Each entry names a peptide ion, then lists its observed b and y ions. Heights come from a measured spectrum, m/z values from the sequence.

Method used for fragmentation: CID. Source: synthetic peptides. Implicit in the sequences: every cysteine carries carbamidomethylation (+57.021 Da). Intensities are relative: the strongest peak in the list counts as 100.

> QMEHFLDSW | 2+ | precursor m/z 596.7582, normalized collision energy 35
205.097 67 y1
292.129 65 y2
389.149 37 b3
393.684 5 b6++
402.687 5 y6++
407.156 21 y3
451.197 5 b7++
467.209 5 y7++
494.713 35 b8++
520.240 12 y4
526.208 9 b4
532.729 9 y8++
667.309 12 y5
673.276 9 b5
786.360 44 b6
804.367 9 y6
901.387 30 b7
933.410 12 y7
988.419 100 b8

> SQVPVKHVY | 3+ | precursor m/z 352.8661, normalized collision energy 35
182.081 9 y1
216.098 17 b2
281.150 5 y2
315.166 3 b3
371.716 19 y6++
388.724 3 b7++
412.219 2 b4
421.250 100 y7++
438.259 9 b8++
485.279 6 y8++
546.303 2 y4
742.425 2 y6

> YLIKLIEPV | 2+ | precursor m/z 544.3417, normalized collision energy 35
215.139 55 y2
277.155 22 b2
344.182 16 y3
390.239 5 b3
457.266 1 y4
485.802 20 b8++
518.334 3 b4
570.350 3 y5
631.418 3 b5
698.445 15 y6
744.502 48 b6
811.529 43 y7
873.544 100 b7

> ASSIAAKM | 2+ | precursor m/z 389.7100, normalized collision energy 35
150.058 53 y1
159.076 24 b2
210.617 3 y4++
246.108 3 b3
278.153 24 y2
310.675 18 y6++
315.184 16 b7++
349.190 34 y3
354.191 5 y7++
359.193 29 b4
420.228 95 y4
430.230 18 b5
501.267 45 b6
533.312 26 y5
620.344 82 y6
629.362 100 b7
707.376 5 y7

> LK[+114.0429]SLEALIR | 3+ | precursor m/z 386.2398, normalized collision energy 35
175.119 15 y1
201.147 23 y3++
236.666 46 y4++
278.676 13 b4++
288.203 96 y2
301.187 7 y5++
343.198 82 b5++
356.229 16 b2
357.729 4 y6++
378.716 28 b6++
401.287 67 y3
435.258 36 b7++
443.261 3 b3
472.324 100 y4
491.800 6 b8++
522.314 9 y8++
556.345 23 b4
601.367 13 y5
685.388 29 b5
756.425 24 b6
869.509 1 b7

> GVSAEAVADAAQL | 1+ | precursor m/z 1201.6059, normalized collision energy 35
515.246 2 b6
588.299 3 y6
614.314 10 b7
685.352 11 b8
687.367 3 y7
758.404 3 y8
800.378 14 b9
871.416 37 b10
942.453 100 b11
958.484 1 y10
1045.516 3 y11
1070.511 57 b12

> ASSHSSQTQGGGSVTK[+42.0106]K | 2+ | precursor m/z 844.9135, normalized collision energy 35
317.218 15 y2
383.167 49 b4
418.266 60 y3
457.702 6 b9++
470.199 29 b5
502.772 9 y10++
517.334 9 y4
543.234 6 b12++
557.231 11 b6
604.366 15 y5
653.833 9 y13++
661.388 3 y6
685.290 22 b7
718.409 46 y7
722.363 36 y14++
765.879 73 y15++
771.861 4 b16++
775.431 97 y8
786.338 33 b8
809.395 100 y16++
903.489 15 y9
914.396 71 b9
971.418 51 b10
1004.537 96 y10
1028.439 3 b11
1085.461 23 b12
1132.596 28 y11
1172.493 18 b13
1219.628 67 y12
1271.561 35 b14
1306.660 88 y13
1443.719 7 y14
1542.714 7 b16